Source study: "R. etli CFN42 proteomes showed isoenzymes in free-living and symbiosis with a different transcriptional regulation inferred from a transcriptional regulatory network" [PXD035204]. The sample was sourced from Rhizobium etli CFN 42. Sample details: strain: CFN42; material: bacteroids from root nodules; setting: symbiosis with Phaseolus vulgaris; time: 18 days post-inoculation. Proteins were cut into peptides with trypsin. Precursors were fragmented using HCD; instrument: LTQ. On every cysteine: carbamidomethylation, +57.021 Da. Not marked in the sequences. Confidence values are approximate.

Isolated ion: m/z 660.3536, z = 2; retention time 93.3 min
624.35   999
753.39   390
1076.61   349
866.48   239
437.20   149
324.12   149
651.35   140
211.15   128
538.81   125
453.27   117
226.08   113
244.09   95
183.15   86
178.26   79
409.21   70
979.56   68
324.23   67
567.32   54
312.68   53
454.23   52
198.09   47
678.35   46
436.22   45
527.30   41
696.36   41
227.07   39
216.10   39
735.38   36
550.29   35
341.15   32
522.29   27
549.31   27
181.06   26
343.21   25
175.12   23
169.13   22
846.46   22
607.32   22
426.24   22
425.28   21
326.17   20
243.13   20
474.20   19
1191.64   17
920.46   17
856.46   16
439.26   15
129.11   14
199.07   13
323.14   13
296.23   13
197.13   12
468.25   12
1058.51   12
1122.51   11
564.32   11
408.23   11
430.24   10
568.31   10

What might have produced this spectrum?
QDPLIEPPSPAR, 99%

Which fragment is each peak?
175.12 y(1), 183.15 int. PL-CO, 211.15 int. PL, 216.10 a(2), 226.08 b(2)-H2O, 227.07 b(2)-NH3, 243.13 int. IE, 244.09 b(2), 312.68 y(6)²⁺, 323.14 b(3)-H2O, 324.12 b(3)-NH3, 324.23 int. PLI, 326.17 int. DPL, 341.15 b(3), 343.21 y(3), 426.24 a(4), 430.24 y(4), 436.22 b(4)-H2O, 437.20 b(4)-NH3, 439.26 int. DPLI, 453.27 int. PLIE, 454.23 b(4), 527.30 y(5), 538.81 y(10)²⁺, 549.31 b(5)-H2O, 550.29 b(5)-NH3, 567.32 b(5), 607.32 y(6)-NH3, 624.35 y(6), 651.35 precursor-H2O²⁺, 678.35 b(6)-H2O, 696.36 b(6), 735.38 y(7)-H2O, 753.39 y(7), 866.48 y(8), 979.56 y(9), 1076.61 y(10), 1191.64 y(11)

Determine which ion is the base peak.
m/z 624.35 corresponds to y(6), i.e. the last 6 residues (PPSPAR), charge 1+.

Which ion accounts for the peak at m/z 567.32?
The identity of the m/z 567.32 peak is b(5): the first 5 residues (QDPLI), charge 1+.

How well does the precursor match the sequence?
Calculated m/z 660.3513 implies an error of +3.4 ppm.